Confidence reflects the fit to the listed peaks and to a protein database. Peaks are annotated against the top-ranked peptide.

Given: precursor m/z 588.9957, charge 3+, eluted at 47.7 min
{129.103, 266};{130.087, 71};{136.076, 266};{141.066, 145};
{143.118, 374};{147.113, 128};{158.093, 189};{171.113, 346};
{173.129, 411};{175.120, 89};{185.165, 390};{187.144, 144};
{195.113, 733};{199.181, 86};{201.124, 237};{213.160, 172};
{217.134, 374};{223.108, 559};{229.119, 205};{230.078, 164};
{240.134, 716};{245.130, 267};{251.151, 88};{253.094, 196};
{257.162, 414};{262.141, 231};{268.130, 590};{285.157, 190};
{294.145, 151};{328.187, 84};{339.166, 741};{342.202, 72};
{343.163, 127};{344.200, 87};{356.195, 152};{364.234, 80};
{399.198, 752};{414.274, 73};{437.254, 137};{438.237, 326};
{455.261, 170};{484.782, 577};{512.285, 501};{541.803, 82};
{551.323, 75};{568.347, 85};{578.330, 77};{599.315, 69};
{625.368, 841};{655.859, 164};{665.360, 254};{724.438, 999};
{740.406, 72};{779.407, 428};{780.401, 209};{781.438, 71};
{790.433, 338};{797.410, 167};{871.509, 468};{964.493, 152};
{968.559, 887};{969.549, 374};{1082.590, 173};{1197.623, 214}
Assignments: y1 +K at 147.113; y2 +D at 262.141; y3 +H at 399.198; y4 +L at 512.285; y5 +L at 625.368; y6 +V at 724.438; y7 +F at 871.509; y8 +P at 968.559; y8++ at 484.782; y9 +N at 1082.590; y9++ at 541.803; y10 +D at 1197.623; y10++ at 599.315; y11++ +L at 655.859; y14++ +VAV at 790.433; b2 +(cam)-QV at 285.157; b3 +A at 356.195; b4 +V at 455.261; b5 +L at 568.347; b7 +DN at 797.410; y1-H2O at 129.103; y1-NH3 at 130.087; y14-H2O++ at 781.438; b2-NH3 at 268.130; b3-NH3 at 339.166; b4-H2O at 437.254; b4-NH3 at 438.237; b5-NH3 at 551.323; b6-H2O at 665.360; b7-H2O at 779.407; b7-NH3 at 780.401; a1 at 158.093; a2 at 257.162; int VA-CO at 143.118; int VA at 171.113; int VL-CO at 185.165; int LD-CO at 201.124; int VL at 213.160; int PF-CO at 217.134; int LD at 229.119; int DN at 230.078; int PF at 245.130; int LH at 251.151; int HD at 253.094; int VLD at 328.187; int LDN at 343.163; int PFV at 344.200; int LLH at 364.234
Sequences that fit:
1) (cam)-QVAVLDNPFVLLHDK 0.25

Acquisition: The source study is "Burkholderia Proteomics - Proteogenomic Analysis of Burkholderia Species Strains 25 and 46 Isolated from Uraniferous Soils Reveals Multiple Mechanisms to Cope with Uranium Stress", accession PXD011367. The biological material was derived from Burkholderia sp. H5.7(2011). Sample details: strain: SRS-46; genome: SAMN08567954; material: cells; treatment: untreated (no uranium); dose: 0 µM uranium; time: 1 day; medium: 4 M medium with 0.04% yeast extract. The sample was digested using trypsin. These spectra were measured on Q Exactive.